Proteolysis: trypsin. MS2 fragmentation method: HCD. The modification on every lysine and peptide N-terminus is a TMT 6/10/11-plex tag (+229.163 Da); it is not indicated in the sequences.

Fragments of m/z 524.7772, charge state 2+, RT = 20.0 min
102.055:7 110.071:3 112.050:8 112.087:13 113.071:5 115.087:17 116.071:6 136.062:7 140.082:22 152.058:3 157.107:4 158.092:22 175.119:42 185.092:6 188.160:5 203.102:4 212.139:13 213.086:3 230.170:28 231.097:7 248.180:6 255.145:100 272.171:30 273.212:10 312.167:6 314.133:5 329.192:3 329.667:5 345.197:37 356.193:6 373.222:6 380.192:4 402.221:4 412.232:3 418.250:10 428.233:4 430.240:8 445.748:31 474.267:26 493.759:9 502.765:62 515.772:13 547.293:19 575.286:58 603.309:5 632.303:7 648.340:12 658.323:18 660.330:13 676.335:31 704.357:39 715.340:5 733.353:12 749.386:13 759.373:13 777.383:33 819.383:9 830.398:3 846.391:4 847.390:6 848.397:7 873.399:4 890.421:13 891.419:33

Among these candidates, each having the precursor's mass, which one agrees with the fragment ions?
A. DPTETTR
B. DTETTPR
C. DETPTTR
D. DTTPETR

DTETTPR, option B.

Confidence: fairly confident
Peak assignments:
* 102.06 = immonium E
* 112.09 = immonium R-NH3
* 157.11 = y1-H2O
* 158.09 = y1-NH3
* 175.12 = y1
* 185.09 = int TT-H2O
* 203.10 = int TT
* 213.09 = int TE-H2O
* 230.17 = cleaved tag
* 231.10 = int TE
* 255.15 = y2-NH3
* 272.17 = y2
* 345.20 = b1
* 356.19 = y3-NH3
* 373.22 = y3
* 418.25 = a2
* 428.23 = b2-H2O
* 474.27 = y4
* 515.77 = precursor-H2O 2+
* 547.29 = a3
* 575.29 = b3
* 603.31 = y5
* 648.34 = a4
* 658.32 = b4-H2O
* 676.34 = b4
* 704.36 = y6
* 749.39 = a5
* 759.37 = b5-H2O
* 777.38 = b5